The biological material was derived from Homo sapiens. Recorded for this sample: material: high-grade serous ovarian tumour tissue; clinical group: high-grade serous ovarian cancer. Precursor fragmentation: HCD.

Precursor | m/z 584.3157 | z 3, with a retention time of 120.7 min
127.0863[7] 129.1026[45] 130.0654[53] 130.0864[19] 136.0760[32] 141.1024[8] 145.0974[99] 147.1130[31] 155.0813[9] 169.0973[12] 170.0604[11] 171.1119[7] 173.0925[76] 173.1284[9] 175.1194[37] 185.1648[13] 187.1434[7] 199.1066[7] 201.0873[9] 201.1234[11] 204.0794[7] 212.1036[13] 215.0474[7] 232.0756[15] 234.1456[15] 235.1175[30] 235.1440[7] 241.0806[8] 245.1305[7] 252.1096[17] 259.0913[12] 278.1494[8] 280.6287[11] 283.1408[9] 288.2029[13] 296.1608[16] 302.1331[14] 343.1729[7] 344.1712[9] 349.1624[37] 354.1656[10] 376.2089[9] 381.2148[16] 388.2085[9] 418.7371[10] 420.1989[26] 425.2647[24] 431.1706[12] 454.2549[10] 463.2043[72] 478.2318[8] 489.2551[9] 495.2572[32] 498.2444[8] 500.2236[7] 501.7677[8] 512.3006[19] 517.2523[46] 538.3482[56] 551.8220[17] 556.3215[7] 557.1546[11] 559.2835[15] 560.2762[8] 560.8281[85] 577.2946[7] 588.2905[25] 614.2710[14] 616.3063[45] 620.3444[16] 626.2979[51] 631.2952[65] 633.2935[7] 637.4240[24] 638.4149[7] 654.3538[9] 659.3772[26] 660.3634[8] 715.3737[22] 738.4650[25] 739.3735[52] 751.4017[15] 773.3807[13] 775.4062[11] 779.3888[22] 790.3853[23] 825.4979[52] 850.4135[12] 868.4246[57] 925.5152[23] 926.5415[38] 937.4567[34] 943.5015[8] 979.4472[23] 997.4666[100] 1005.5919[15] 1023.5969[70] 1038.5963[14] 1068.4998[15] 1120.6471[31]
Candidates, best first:
  (+43.01)-APHNPAPPTSTVIHIR, very strong, 99%
Modifications: carbamylation on the N-terminus | Elemental formula: C77H123N25O22 | Species: Homo sapiens | Observed mass: 1749.925 Da | Order not fixed by the main ion series: A1-P2, T11-V12
Marked peaks: y1 at 175.1194; b2 at 212.1036; int(PPT-H2O) at 278.1494; b5^2 at 280.6287; int(NPA) at 283.1408; y2 at 288.2029; int(PPT) at 296.1608; b3 at 349.1624; int(HNPA) at 420.1989; y3 at 425.2647; b4 at 463.2043; b10-H2O^2 at 498.2444; y9^2 at 512.3006; int(PHNPA) at 517.2523; y4 at 538.3482; y10-H2O^2 at 551.8220; y10^2 at 560.8281; b6-NH3 at 614.2710; b6 at 631.2952; y6 at 738.4650; y7 at 825.4979; y8 at 926.5415; y9-H2O at 1005.5919; y9 at 1023.5969; y10 at 1120.6471